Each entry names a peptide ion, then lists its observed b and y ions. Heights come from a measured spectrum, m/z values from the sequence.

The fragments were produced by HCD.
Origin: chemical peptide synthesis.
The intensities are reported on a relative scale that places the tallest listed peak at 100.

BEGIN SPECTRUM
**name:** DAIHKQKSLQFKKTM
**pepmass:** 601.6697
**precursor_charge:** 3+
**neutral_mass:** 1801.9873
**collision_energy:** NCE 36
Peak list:
150.058;100 y1 / 187.071;61 b2 / 251.106;94 y2
254.152;3 y4++ / 300.155;10 b3 / 327.686;5 y5++
379.201;49 y3 / 391.715;5 y6++ / 411.235;23 b7++
437.214;42 b4 / 448.257;7 y7++ / 454.751;20 b8++
491.773;9 y8++ / 507.296;28 y4 / 511.293;25 b9++
555.821;12 y9++ / 565.309;28 b5 / 575.322;18 b10++
619.850;14 y10++ / 648.857;19 b11++ / 654.364;32 y5
683.897;43 y11++ / 693.368;26 b6 / 712.904;22 b12++
752.427;53 y12++ / 776.952;26 b13++ / 782.423;16 y6
808.969;6 y13++ / 821.463;9 b7 / 827.475;5 b14++
895.507;5 y7 / 982.539;8 y8 / 1021.579;5 b9
1110.634;7 y9 / 1149.637;4 b10 / 1238.693;5 y10
END SPECTRUM

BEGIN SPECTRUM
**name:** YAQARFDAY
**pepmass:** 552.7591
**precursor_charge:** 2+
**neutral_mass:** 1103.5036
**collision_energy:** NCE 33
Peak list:
182.081;59 y1 / 235.108;29 b2 / 253.118;11 y2
363.166;6 b3 / 426.704;17 b7++ / 434.203;1 b4
435.709;2 y7++ / 471.227;2 y8++ / 590.305;8 b5
671.315;15 y5 / 737.373;3 b6 / 742.352;59 y6
852.400;64 b7 / 870.410;100 y7 / 923.437;33 b8
941.448;67 y8
END SPECTRUM

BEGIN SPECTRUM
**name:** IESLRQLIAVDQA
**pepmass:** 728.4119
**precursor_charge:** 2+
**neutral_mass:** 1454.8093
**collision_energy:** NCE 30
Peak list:
218.114;34 y2 / 243.134;16 b2 / 330.166;3 b3
333.140;49 y3 / 364.208;3 b6++ / 420.751;23 b7++
432.209;9 y4 / 477.293;18 b8++ / 503.246;17 y5
512.811;26 b9++ / 599.351;11 b5 / 616.330;4 y6
619.859;7 b11++ / 727.410;11 b6 / 840.494;78 b7
953.578;100 b8 / 1013.574;7 y9 / 1024.615;93 b9
1123.683;96 b10 / 1213.690;8 y11 / 1238.710;56 b11
END SPECTRUM

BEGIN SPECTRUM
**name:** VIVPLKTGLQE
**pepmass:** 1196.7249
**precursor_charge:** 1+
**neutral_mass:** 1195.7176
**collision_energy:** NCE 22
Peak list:
312.228;2 b3 / 409.281;2 b4 / 522.365;3 b5
547.272;3 y5 / 650.460;11 b6 / 675.367;17 y6
751.508;29 b7 / 808.529;8 b8 / 885.504;100 y8
921.613;37 b9 / 984.572;18 y9 / 1049.672;32 b10
END SPECTRUM

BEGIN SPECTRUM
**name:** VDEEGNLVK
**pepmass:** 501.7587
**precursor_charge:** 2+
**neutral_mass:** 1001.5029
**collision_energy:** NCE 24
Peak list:
147.113;22 y1 / 215.103;75 b2 / 246.181;8 y2
344.145;14 b3 / 359.265;3 y3 / 394.711;5 y7++
452.225;6 y8++ / 473.188;7 b4 / 473.308;2 y4
530.330;38 y5 / 659.372;35 y6 / 757.336;4 b7
788.415;100 y7 / 903.442;91 y8
END SPECTRUM

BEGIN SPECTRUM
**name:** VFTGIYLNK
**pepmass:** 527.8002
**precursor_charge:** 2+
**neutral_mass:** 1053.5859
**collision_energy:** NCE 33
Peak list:
147.113;26 y1 / 247.144;32 b2 / 261.156;34 y2
348.192;4 b3 / 374.240;26 y3 / 537.303;40 y4
650.387;10 y5 / 707.409;40 y6 / 808.456;100 y7
955.525;25 y8
END SPECTRUM

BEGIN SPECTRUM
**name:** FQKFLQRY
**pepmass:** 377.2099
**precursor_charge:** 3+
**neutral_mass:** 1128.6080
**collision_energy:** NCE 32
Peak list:
182.081;5 y1 / 276.134;7 b2 / 338.182;16 y2
404.229;4 b3 / 427.748;6 y6++ / 466.241;58 y3
551.298;6 b4 / 579.325;59 y4 / 726.393;100 y5
854.488;3 y6
END SPECTRUM

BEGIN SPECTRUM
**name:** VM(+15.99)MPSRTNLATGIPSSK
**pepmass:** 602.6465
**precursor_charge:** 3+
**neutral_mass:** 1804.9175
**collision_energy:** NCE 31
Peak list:
147.113;7 y1 / 234.145;11 y2 / 247.111;63 b2
321.177;5 y3 / 378.152;8 b3 / 418.230;95 y4
467.218;11 b8++ / 523.760;7 b9++ / 531.314;3 y5
559.278;1 b10++ / 588.335;14 y6 / 666.367;3 y13++
689.383;24 y7 / 714.894;100 y14++ / 760.420;14 y8
780.414;95 y15++ / 853.932;15 y16++ / 873.504;3 y9
933.428;9 b8 / 1046.512;3 b9 / 1117.549;2 b10
END SPECTRUM